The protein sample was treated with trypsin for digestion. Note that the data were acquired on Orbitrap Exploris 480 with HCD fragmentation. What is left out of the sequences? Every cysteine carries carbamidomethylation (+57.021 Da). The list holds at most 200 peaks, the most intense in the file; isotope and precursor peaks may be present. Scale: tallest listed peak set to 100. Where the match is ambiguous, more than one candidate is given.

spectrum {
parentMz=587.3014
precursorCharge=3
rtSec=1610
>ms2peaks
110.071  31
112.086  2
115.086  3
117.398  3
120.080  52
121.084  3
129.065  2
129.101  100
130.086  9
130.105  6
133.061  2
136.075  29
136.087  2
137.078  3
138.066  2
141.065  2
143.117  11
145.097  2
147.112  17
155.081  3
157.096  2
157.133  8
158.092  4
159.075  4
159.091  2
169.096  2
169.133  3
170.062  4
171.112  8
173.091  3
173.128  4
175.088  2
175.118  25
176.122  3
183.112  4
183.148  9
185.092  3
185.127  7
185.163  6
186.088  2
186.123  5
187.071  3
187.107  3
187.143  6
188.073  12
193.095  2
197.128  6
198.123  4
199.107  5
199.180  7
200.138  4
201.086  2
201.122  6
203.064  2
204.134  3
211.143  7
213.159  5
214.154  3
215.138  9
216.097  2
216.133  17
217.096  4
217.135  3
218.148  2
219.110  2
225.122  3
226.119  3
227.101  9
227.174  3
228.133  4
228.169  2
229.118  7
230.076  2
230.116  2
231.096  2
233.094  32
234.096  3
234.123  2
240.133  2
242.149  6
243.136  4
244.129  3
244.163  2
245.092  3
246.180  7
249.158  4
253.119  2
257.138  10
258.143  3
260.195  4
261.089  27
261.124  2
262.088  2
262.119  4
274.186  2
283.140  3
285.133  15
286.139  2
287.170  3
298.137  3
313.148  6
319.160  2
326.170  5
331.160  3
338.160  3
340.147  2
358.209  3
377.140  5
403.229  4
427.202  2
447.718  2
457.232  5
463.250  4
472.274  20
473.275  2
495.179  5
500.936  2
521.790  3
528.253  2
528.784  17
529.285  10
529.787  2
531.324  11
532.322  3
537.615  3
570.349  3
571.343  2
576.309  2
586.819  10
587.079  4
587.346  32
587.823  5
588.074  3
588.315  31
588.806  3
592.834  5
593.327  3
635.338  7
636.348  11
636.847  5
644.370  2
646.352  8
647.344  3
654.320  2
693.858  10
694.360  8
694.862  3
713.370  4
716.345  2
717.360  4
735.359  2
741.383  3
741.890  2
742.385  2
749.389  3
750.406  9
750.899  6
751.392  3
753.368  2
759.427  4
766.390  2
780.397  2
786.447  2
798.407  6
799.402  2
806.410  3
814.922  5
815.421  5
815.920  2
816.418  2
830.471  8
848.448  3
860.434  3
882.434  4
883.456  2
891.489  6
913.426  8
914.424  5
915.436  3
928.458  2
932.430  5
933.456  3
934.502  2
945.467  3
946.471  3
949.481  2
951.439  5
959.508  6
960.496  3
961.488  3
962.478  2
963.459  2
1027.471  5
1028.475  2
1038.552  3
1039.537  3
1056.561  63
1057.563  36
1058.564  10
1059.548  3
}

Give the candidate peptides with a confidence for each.
MEIDSKPEALDKLDR
Match confidence: very high

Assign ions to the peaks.
y9 = 1056.561, y9 isotope = 1057.563, a2 = 233.094, b2 = 261.089, y1 = 175.118, y9++ = 528.784, y11++ = 636.348, y4 = 531.324, y9 2nd isotope = 1058.564, y12++ = 693.858, y9++ isotope = 529.285, y13++ = 750.406, y7 = 830.471, y5 = 646.352, y12++ isotope = 694.360, int. DSK-H2O = 313.148, y8 = 959.508, y10++ = 592.834, y14++ isotope = 815.421, y11++ isotope = 636.847, y14++ = 814.922, y3 = 403.229, y6 = 759.427, y1-NH3 = 158.092, y9-H2O = 1038.552, a2 isotope = 234.096, int. DSK = 331.160, y9-NH3 = 1039.537, y12++ 2nd isotope = 694.862, y1 isotope = 176.122, int. PEA = 298.137, y14-NH3++ = 806.410, y14++ 2nd isotope = 815.920, y14++ 3rd isotope = 816.418, y9++ 2nd isotope = 529.787, imm(R-NH3) = 112.086
Apparently also in the isolation window: FNDYYPEVK/2 at m/z 587.77, with y1 = 147.112, y2 = 246.180, b2 = 262.119, y4 = 472.274, y5 = 635.338, y7 = 913.426, y8 = 1027.471